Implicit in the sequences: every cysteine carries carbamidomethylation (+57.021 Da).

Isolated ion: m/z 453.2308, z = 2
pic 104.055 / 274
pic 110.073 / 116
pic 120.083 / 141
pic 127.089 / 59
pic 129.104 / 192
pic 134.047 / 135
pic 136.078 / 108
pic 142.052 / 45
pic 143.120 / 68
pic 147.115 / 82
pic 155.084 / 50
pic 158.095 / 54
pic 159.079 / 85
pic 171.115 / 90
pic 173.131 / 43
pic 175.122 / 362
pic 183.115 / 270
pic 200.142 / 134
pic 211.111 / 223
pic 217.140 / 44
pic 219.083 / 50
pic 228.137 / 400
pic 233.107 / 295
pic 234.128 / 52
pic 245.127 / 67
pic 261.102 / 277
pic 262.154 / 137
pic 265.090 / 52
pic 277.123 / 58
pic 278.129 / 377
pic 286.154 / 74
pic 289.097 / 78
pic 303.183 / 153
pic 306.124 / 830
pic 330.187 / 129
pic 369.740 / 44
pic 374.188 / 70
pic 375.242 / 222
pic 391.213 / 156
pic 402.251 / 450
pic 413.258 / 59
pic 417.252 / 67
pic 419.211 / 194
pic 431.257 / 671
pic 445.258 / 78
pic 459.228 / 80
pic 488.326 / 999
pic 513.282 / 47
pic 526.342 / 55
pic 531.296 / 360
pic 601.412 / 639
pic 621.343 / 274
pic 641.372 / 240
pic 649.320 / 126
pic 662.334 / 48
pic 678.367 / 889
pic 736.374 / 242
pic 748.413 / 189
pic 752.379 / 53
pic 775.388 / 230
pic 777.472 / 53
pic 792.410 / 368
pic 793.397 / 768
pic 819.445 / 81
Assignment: KAGGVLDMD 0.75 / anything else 0.25
Ions assigned:
pic 104.055 / 274 immonium M
pic 110.073 / 116 none
pic 120.083 / 141 none
pic 127.089 / 59 none
pic 129.104 / 192 none
pic 134.047 / 135 y1
pic 136.078 / 108 none
pic 142.052 / 45 none
pic 143.120 / 68 none
pic 147.115 / 82 none
pic 155.084 / 50 none
pic 158.095 / 54 none
pic 159.079 / 85 none
pic 171.115 / 90 none
pic 173.131 / 43 none
pic 175.122 / 362 none
pic 183.115 / 270 b2-NH3
pic 200.142 / 134 b2
pic 211.111 / 223 none
pic 217.140 / 44 none
pic 219.083 / 50 none
pic 228.137 / 400 none
pic 233.107 / 295 none
pic 234.128 / 52 none
pic 245.127 / 67 none
pic 261.102 / 277 none
pic 262.154 / 137 none
pic 265.090 / 52 y2
pic 277.123 / 58 none
pic 278.129 / 377 none
pic 286.154 / 74 none
pic 289.097 / 78 none
pic 303.183 / 153 none
pic 306.124 / 830 none
pic 330.187 / 129 none
pic 369.740 / 44 none
pic 374.188 / 70 none
pic 375.242 / 222 none
pic 391.213 / 156 none
pic 402.251 / 450 none
pic 413.258 / 59 b5
pic 417.252 / 67 none
pic 419.211 / 194 none
pic 431.257 / 671 none
pic 445.258 / 78 none
pic 459.228 / 80 none
pic 488.326 / 999 none
pic 513.282 / 47 none
pic 526.342 / 55 b6
pic 531.296 / 360 none
pic 601.412 / 639 none
pic 621.343 / 274 none
pic 641.372 / 240 b7
pic 649.320 / 126 none
pic 662.334 / 48 none
pic 678.367 / 889 none
pic 736.374 / 242 none
pic 748.413 / 189 none
pic 752.379 / 53 none
pic 775.388 / 230 none
pic 777.472 / 53 none
pic 792.410 / 368 none
pic 793.397 / 768 none
pic 819.445 / 81 none

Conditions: Sample details: material: bacterial cells; medium: meat simulation medium; time: exponential growth phase. The digest was prepared with trypsin. Fragmentation: HCD; instrument: Q Exactive HF-X.